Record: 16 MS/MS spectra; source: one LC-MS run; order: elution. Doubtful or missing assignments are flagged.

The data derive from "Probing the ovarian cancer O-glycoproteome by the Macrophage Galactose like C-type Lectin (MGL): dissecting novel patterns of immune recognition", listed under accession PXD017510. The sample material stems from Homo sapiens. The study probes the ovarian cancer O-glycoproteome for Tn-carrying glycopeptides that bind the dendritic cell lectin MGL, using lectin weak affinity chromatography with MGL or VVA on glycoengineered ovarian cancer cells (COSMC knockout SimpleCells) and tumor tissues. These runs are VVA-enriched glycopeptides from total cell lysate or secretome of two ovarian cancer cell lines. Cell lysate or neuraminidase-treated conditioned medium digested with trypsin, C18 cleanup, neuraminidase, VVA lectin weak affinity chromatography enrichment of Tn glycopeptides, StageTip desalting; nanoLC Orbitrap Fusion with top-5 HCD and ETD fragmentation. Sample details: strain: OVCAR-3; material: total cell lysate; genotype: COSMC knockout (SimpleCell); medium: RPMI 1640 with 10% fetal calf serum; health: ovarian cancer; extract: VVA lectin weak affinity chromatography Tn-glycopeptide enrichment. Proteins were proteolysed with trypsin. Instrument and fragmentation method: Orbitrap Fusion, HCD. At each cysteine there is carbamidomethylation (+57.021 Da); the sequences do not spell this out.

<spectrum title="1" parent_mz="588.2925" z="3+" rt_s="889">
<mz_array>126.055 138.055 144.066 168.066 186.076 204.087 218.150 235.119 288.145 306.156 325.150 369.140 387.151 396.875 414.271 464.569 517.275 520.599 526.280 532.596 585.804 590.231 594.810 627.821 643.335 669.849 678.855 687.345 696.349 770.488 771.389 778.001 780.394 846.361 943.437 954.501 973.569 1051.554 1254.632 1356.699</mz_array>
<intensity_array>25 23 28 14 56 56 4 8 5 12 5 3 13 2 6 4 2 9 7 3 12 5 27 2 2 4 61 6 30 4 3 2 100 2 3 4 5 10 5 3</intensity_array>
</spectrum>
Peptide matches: {"APHPSHTSQPVAK and O-linked sugar of composition HexNAc2 (+406.159 Da), position not fixed by the fragments": "90%"}
Fragment annotation: 780.39 = Y1 2+, 678.86 = Y0 2+, 186.08 = HexNAc-H2O, 204.09 = HexNAc, 144.07 = HexNAc fragment, 594.81 = y11 2+, 138.06 = HexNAc fragment, 168.07 = HexNAc-2H2O, 585.80 = y11-H2O 2+, 306.16 = b3, 1051.55 = y10, 520.60 = Y1 3+, 235.12 = internal PH, 526.28 = y10 2+, 414.27 = y4, 288.15 = b3-H2O, 218.15 = y2, 954.50 = y9, 1356.70 = Y0, 943.44 = b9, 517.28 = y10-H2O 2+, 643.34 = y12 2+, 396.88 = y11 3+

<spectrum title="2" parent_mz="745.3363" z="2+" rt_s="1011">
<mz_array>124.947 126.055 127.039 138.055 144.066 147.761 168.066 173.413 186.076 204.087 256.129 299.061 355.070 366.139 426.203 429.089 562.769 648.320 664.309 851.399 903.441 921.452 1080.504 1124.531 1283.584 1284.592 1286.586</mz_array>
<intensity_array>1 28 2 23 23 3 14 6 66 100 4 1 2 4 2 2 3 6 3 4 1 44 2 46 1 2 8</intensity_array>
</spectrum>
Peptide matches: unidentified

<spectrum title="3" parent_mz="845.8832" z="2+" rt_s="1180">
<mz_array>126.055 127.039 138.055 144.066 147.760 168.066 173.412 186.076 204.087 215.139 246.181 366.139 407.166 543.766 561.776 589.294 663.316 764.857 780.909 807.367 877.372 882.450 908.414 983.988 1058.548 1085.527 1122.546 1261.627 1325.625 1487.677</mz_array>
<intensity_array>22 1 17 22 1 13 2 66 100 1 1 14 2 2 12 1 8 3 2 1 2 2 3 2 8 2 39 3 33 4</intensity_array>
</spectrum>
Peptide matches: {"ITTAM[Oxidation]NNDVK with O-linked sugar of composition HexNAc2Hex1 (+568.212 Da) (unlocalised)": "90%"}
Fragment annotation: 204.09 = HexNAc, 186.08 = HexNAc-H2O, 1122.55 = Y0, 1325.63 = Y1, 144.07 = HexNAc fragment, 138.06 = HexNAc fragment, 366.14 = HexHexNAc, 168.07 = HexNAc-2H2O, 561.78 = Y0 2+, 663.32 = Y1 2+, 908.41 = y8, 877.37 = b8, 215.14 = b2, 807.37 = y7, 246.18 = y2, 589.29 = y5

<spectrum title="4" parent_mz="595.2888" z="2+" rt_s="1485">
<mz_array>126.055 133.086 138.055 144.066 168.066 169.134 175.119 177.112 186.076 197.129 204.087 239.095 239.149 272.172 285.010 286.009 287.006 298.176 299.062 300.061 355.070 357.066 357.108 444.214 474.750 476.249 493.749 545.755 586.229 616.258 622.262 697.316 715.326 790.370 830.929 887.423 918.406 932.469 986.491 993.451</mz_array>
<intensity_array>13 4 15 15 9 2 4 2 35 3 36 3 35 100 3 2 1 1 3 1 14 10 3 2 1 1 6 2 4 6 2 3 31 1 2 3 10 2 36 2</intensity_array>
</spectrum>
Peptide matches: {"VPTSGTGDPR and O-linked sugar of composition HexNAc1 (+203.079 Da), position not fixed by the fragments": "90%"}
Fragment annotation: 272.17 = y2, 204.09 = HexNAc, 986.49 = Y0, 186.08 = HexNAc-H2O, 715.33 = b8, 138.06 = HexNAc fragment, 144.07 = HexNAc fragment, 168.07 = HexNAc-2H2O, 493.75 = Y0 2+, 175.12 = y1, 887.42 = y9, 197.13 = b2, 697.32 = b8-H2O, 169.13 = a2, 790.37 = y8, 298.18 = b3

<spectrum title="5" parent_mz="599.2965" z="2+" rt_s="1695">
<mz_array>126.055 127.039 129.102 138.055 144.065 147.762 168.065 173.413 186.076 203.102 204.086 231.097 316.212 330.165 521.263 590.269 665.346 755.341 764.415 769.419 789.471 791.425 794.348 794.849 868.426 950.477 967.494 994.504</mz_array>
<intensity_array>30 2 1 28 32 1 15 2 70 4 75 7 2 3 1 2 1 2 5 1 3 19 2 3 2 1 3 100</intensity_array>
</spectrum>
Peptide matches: no confident match

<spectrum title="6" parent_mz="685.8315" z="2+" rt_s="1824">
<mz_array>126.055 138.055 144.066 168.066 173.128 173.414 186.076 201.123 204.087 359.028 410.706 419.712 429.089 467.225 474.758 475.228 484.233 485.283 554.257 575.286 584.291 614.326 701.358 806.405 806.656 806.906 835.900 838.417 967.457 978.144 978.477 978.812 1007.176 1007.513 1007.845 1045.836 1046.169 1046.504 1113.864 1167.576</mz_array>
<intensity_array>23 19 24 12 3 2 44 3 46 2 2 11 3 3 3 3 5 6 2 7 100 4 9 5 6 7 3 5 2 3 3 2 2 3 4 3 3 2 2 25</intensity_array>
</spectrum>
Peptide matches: {"SLEHSEGPVGR with O-linked sugar of composition HexNAc1 (+203.079 Da) (unlocalised)": "90%"}
Fragment annotation: 584.29 = Y0 2+, 204.09 = HexNAc, 186.08 = HexNAc-H2O, 1167.58 = Y0, 144.07 = HexNAc fragment, 138.06 = HexNAc fragment, 168.07 = HexNAc-2H2O, 419.71 = y8 2+, 701.36 = y7, 485.28 = y5, 838.42 = y8, 484.23 = y9 2+, 614.33 = y6, 173.13 = a2, 467.23 = b4, 475.23 = y9-H2O 2+, 201.12 = b2, 410.71 = y8-H2O 2+, 554.26 = b5, 967.46 = y9

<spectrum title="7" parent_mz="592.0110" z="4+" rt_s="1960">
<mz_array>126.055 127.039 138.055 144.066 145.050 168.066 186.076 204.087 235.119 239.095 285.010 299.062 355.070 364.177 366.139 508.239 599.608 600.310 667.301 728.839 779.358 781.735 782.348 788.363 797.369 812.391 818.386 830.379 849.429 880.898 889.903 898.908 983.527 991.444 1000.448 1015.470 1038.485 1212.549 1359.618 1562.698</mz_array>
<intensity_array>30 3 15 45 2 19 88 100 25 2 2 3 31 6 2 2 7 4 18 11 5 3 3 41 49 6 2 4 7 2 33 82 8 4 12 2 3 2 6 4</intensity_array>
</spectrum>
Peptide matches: {"HPFSSPEPDSAGHTK plus O-linked sugar of composition HexNAc3Hex1 (+771.291 Da), site not determined": "90%"}
Fragment annotation: 204.09 = HexNAc, 186.08 = HexNAc-H2O, 898.91 = Y1 2+, 797.37 = Y0 2+, 144.07 = HexNAc fragment, 235.12 = b2, 168.07 = HexNAc-2H2O, 138.06 = HexNAc fragment, 728.84 = y14 2+, 599.61 = Y1 3+, 812.39 = y8, 1359.62 = y13, 364.18 = b3-H2O, 600.31 = y6, 782.35 = b7, 1038.49 = y10, 1212.55 = y12, 366.14 = HexHexNAc

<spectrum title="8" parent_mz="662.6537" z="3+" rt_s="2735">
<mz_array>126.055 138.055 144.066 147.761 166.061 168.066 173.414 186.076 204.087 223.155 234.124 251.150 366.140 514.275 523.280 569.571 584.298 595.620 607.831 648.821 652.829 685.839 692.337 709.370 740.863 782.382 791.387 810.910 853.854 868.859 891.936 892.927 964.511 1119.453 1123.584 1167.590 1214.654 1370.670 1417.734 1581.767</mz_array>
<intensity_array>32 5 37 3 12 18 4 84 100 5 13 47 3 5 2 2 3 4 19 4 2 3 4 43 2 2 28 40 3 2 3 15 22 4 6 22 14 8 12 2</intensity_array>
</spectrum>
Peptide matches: none found

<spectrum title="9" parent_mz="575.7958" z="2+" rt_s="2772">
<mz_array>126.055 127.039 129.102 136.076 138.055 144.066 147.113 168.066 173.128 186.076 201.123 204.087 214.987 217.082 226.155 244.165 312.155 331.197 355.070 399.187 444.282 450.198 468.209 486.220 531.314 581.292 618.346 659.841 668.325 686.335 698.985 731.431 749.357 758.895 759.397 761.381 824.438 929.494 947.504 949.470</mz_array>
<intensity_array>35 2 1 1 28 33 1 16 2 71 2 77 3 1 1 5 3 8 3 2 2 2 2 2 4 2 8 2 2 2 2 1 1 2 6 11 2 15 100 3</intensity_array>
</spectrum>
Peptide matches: {"ESISSLSPK, carrying O-linked sugar of composition HexNAc1 (+203.079 Da) at an undetermined site": "90%"}
Fragment annotation: 947.50 = Y0, 204.09 = HexNAc, 186.08 = HexNAc-H2O, 144.07 = HexNAc fragment, 138.06 = HexNAc fragment, 168.07 = HexNAc-2H2O, 331.20 = y3, 618.35 = y6, 244.17 = y2, 531.31 = y5, 312.16 = b3-H2O, 686.34 = b7-H2O, 399.19 = b4-H2O, 444.28 = y4, 201.12 = internal SI, 173.13 = internal SI-CO, 486.22 = b5-H2O, 129.10 = y1-H2O, 217.08 = b2, 731.43 = y7, 226.16 = y2-H2O, 147.11 = y1

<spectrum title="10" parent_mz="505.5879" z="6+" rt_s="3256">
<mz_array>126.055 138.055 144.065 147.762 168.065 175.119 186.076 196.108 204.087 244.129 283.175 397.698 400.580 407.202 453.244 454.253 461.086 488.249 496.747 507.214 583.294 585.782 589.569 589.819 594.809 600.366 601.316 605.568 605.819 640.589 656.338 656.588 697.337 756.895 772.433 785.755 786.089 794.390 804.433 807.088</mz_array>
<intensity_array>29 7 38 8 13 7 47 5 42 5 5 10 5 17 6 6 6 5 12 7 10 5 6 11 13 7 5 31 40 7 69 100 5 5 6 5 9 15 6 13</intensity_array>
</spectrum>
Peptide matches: not identified

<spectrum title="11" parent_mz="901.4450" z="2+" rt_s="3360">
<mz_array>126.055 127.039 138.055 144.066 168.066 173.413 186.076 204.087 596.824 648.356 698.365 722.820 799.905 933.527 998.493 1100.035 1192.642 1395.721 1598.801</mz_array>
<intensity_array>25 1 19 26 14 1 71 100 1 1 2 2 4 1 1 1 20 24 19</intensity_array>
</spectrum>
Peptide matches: no peptide assigned

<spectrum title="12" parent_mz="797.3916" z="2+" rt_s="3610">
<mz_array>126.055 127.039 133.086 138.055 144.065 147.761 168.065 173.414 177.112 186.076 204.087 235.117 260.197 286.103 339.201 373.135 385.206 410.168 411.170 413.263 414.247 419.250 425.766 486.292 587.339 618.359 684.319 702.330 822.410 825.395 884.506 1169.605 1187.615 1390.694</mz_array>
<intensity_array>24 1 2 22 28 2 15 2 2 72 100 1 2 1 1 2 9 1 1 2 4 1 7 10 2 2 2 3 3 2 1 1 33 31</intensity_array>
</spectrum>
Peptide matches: {"DSTSPLTPELK, carrying O-linked sugar of composition HexNAc2 (+406.159 Da) at an undetermined site": "90%"}
Fragment annotation: 204.09 = HexNAc, 186.08 = HexNAc-H2O, 1187.62 = Y0, 1390.69 = Y1, 144.07 = HexNAc fragment, 138.06 = HexNAc fragment, 168.07 = HexNAc-2H2O, 486.29 = y4, 702.33 = b7, 587.34 = y5, 260.20 = y2, 684.32 = b7-H2O, 373.14 = b4-H2O, 884.51 = y8, 286.10 = b3-H2O

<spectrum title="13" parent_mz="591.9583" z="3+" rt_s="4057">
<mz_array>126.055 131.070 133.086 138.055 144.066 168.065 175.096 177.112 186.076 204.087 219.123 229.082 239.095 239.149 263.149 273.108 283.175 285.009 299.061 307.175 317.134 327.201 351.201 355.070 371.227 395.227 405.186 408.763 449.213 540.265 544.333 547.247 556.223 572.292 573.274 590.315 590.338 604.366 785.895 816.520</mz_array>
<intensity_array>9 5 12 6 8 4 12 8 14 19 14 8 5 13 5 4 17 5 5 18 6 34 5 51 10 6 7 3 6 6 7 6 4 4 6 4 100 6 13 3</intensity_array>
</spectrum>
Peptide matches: no reliable match

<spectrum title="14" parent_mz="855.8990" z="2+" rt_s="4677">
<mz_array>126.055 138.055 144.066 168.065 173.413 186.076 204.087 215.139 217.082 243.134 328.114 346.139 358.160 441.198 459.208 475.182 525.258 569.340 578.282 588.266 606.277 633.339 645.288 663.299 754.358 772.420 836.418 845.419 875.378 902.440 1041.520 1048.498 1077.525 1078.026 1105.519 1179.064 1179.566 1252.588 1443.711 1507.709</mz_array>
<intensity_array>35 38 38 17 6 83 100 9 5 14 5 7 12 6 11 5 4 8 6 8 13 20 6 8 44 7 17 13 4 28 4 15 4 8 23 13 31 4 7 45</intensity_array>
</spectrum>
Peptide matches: {"LEDTFGPDPTM[Oxidation]IR with O-linked sugar of composition HexNAc1 (+203.079 Da) (unlocalised)": "90%"}
Fragment annotation: 204.09 = HexNAc, 186.08 = HexNAc-H2O, 1507.71 = Y0, 754.36 = Y0 2+, 138.06 = HexNAc fragment, 144.07 = HexNAc fragment, 902.44 = y8, 633.34 = y5, 168.07 = HexNAc-2H2O, 243.13 = b2, 606.28 = b5, 845.42 = y7, 358.16 = b3, 459.21 = b4, 215.14 = a2, 588.27 = b5-H2O, 569.34 = y5-CH4SO, 663.30 = b6, 441.20 = b4-H2O, 645.29 = b6-H2O, 578.28 = a5, 217.08 = internal DT, 875.38 = b8, 525.26 = y9 2+

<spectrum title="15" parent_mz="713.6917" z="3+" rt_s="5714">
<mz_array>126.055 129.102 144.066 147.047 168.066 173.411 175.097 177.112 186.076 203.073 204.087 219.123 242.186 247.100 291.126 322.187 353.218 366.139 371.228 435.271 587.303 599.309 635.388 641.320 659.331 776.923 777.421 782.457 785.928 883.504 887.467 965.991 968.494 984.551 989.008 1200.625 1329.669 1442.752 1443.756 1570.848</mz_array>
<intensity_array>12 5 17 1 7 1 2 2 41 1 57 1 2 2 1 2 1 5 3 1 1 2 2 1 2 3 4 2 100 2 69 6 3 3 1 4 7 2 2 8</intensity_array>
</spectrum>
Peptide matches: {"KIESETTFSLIFR and O-linked sugar of composition HexNAc2Hex1 (+568.212 Da), position not fixed by the fragments": "90%"}
Fragment annotation: 785.93 = Y0 2+, 887.47 = Y1 2+, 204.09 = HexNAc, 186.08 = HexNAc-H2O, 144.07 = HexNAc fragment, 1570.85 = Y0, 168.07 = HexNAc-2H2O, 1329.67 = y11, 366.14 = HexHexNAc, 1200.63 = y10, 984.55 = y8, 371.23 = b3, 1443.76 = y12 M+1, 782.46 = y6, 177.11 = b3-H2O 2+, 1442.75 = y12, 883.50 = y7, 635.39 = y5, 322.19 = y2, 242.19 = b2, 587.30 = b5, 435.27 = y3, 353.22 = b3-H2O

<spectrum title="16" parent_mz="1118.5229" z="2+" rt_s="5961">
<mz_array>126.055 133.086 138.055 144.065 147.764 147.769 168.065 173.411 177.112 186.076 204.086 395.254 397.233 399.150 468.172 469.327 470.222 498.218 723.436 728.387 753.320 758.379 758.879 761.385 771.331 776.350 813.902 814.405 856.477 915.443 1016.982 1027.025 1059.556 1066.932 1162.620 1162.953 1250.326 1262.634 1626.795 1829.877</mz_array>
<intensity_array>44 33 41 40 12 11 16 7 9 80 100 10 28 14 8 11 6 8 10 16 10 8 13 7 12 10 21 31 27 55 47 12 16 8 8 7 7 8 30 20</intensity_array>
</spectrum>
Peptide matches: none found